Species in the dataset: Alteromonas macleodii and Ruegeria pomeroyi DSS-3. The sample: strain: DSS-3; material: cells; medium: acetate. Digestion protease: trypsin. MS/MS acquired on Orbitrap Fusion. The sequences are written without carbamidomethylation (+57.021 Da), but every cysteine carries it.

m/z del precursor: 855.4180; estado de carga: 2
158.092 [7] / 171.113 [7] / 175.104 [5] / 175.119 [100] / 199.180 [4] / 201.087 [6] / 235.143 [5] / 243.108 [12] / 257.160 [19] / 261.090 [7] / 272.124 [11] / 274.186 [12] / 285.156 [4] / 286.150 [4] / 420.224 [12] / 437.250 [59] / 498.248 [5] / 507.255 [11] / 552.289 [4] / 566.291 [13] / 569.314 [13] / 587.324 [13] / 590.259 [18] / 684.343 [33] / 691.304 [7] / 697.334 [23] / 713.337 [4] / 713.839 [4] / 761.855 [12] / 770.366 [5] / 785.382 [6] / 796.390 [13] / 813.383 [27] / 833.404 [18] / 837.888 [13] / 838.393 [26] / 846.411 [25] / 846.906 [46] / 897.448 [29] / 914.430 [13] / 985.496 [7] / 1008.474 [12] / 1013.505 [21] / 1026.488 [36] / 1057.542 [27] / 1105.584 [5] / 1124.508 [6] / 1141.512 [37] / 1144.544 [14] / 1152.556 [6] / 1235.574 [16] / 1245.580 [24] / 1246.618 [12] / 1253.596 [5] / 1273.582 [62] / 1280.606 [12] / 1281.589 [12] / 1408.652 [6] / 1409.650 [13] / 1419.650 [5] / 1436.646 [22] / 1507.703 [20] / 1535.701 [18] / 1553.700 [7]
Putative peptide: GLNQRDETVMEYVR
ID confidence: very high, 99%
Chemical formula: C71H116N22O25S | Calculated monoisotopic mass: 1708.8203 Da | Mass error: +0.7 ppm | Share of listed intensity explained: 74% | Backbone bonds with an ion: 11 of 13 | Protein: Uncharacterized protein (SPO0355, Q5LXD5) | Residues: 130-143 | Taxon: Ruegeria pomeroyi | Residues the ladder does not order: G1-L2, Q4-R5
Annotated peaks: 175.119 (y1), 1273.582 (b11), 437.250 (y3), 846.906 (parent-NH3²⁺), 1141.512 (y9), 1026.488 (y8), 684.343 (b6), 897.448 (y7), 813.383 (b7), 846.411 (parent-H2O²⁺), 1245.580 (a11), 697.334 (y5), 1436.646 (b12), 1013.505 (b9), 257.160 (a3), 1535.701 (b13), 1144.544 (b10), 566.291 (y4), 569.314 (b5), 914.430 (b8), 796.390 (y6), 1280.606 (y10-NH3), 243.108 (int NQ), 274.186 (y2), 420.224 (y3-NH3), 761.855 (y12-NH3²⁺), 1008.474 (y8-H2O), 507.255 (b9²⁺), 171.113 (b2), 158.092 (y1-NH3), 261.090 (int ME), 1124.508 (y9-NH3), 1408.652 (y11-NH3), 770.366 (y12²⁺), 498.248 (b9-H2O²⁺), 285.156 (b3), 552.289 (b5-NH3), 713.839 (y11²⁺ 13C), 713.337 (y11²⁺)